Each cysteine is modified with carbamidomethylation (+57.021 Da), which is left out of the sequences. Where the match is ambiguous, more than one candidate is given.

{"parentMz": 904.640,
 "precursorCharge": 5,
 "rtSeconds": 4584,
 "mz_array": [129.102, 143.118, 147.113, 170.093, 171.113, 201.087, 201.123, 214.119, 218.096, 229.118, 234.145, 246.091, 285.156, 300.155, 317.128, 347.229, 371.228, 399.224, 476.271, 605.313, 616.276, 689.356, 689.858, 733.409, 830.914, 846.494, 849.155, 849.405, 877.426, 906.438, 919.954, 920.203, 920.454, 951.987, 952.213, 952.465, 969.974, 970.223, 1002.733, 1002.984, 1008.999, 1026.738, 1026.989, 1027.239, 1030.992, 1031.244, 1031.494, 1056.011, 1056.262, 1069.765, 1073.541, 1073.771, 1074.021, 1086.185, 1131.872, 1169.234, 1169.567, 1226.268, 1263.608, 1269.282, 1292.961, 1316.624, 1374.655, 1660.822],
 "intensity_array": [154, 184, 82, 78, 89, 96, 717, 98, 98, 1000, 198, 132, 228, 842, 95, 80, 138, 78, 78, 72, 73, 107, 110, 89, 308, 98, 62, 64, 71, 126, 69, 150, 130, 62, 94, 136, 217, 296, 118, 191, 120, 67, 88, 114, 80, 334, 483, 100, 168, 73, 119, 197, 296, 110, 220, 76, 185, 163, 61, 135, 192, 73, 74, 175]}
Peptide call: VEAVNMAEGIIHDTETKMEEFKDQLPADECNKLKEEISK
Chance of being right: 0.90
Alternatives: none close
Explained intensity: 48%
Bond coverage: 15 of 38
Protein match: Stress-70 protein, mitochondrial (HSPA9, P38646)
Precursor neutral mass: 4518.164 Da
Fragment annotation:
229.118 → b(2)
300.155 → b(3)
201.123 → a(2)
830.914 → y(14)++
285.156 → internal AVN
234.145 → y(2)
1169.567 → y(29)+++ M+1
1660.822 → y(14)
129.102 → y(1)-H2O
371.228 → a(4)
920.454 → b(17)++ M+1
1008.999 → y(17)++
689.858 → y(11)++ M+1
689.356 → y(11)++
846.494 → y(7)
317.128 → internal NMA
733.409 → y(6)
147.113 → y(1)
347.229 → y(3)
476.271 → y(4)
399.224 → b(4)
1169.234 → y(29)+++
605.313 → y(5)
919.954 → b(17)++

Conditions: In terms of species, the sample is from Homo sapiens. Experimental condition: clinical group: histologically normal; time: fetal; material: liver; extract: basic reversed-phase peptide fractionation; method: basic reversed-phase fractionation, LTQ Orbitrap Elite; fraction: 07. The digesting enzyme was trypsin. Spectra were acquired by HCD fragmentation.